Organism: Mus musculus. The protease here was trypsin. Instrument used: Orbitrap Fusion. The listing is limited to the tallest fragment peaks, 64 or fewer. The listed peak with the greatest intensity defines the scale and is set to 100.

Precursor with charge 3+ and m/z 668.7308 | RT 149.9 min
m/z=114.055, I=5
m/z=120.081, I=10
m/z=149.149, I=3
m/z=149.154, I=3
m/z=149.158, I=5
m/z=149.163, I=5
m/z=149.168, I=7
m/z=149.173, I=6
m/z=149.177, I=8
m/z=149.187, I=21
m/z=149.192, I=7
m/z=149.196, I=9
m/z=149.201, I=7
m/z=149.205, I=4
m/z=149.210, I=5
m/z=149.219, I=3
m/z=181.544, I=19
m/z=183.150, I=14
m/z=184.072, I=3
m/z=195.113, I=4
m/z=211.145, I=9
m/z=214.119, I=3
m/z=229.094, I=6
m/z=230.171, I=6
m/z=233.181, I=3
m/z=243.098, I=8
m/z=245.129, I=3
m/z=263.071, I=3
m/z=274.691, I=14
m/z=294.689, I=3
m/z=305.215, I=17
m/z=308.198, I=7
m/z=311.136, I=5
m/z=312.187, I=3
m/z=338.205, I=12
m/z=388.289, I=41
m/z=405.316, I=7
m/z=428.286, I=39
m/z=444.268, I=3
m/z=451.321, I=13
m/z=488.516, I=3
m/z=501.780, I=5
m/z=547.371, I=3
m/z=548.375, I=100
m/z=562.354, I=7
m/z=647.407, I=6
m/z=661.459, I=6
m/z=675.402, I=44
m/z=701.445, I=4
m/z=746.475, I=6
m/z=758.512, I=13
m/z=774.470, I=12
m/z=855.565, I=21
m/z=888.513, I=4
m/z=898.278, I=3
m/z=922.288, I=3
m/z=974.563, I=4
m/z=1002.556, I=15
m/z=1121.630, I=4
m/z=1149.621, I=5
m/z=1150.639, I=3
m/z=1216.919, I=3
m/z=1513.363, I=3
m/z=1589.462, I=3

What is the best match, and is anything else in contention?
- (+42.01)-AEK(+304.21)VNNFPPLPK(+304.21), probability 99%

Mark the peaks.
mz,ion
451.321,y1
548.375,y2
274.691,y2²⁺
661.459,y3
758.512,y4
855.565,y5
428.286,y5²⁺
114.055,b1
243.098,b2
675.402,b3
338.205,b3²⁺
774.470,b4
888.513,b5
1002.556,b6
501.780,b6²⁺
1149.621,b7
647.407,a3
746.475,a4
974.563,a6
1121.630,a7
183.150,internal PL-CO
195.113,internal PP
211.145,internal PL
214.119,internal VN
229.094,internal NN
245.129,internal FP
308.198,internal PPL
562.354,internal EK(+304.21)
120.081,immonium F
305.215,tag ion

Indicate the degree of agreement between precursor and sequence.
The calculated m/z comes out at 668.7306, for an error of +0.2 ppm.

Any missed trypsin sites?
1 left uncut: after K3.

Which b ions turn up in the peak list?
b1, b2, b3, b4, b5, b6 and b7.

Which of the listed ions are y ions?
y1, y2, y3, y4 and y5.